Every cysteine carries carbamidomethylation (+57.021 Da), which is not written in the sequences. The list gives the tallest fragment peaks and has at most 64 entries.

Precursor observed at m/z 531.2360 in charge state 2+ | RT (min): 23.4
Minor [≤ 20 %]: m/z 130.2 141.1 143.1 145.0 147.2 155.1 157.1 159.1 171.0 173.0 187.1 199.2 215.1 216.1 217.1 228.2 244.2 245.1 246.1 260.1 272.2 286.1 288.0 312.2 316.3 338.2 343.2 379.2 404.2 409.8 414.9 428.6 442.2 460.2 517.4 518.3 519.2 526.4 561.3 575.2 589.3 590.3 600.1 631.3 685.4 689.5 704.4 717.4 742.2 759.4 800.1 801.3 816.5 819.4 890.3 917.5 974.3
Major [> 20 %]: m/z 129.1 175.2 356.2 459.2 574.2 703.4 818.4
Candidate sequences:
#1 SGVDEDFHR, 99%
Modifications: none
Molecular formula: C44H64N14O17
Calculated mass: 1060.4574 Da
Mass error: +0.1 ppm
Explained intensity: 48%
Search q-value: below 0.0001
Source protein: 3-oxosteroid 1-dehydrogenase (ksdD, A0R4S9)
Taxon: Mycolicibacterium smegmatis
Measured neutral mass: 1060.457 Da
Peak labels: 818.4 y6, 175.2 y1, 459.2 y3, 574.2 y4, 703.4 y5, 819.4 y6 iso1, 145.0 b2, 244.2 b3, 409.8 y6²⁺, 917.5 y7, 312.2 y2, 157.1 y1-H2O, 442.2 y3-NH3, 288.0 y4²⁺, 704.4 y5 iso1, 685.4 y5-H2O

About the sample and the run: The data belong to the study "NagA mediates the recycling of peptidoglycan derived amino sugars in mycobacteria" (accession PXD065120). Source organism: Mycolicibacterium smegmatis. Recorded for this sample: material: whole cells; medium: Middlebrook 7H9; time: mid-exponential phase (OD600 0.8); genotype: wild type. Proteins were cut into peptides with trypsin. Recorded on Orbitrap Fusion. Low-resolution MS/MS; allow 0.5 m/z on fragment masses.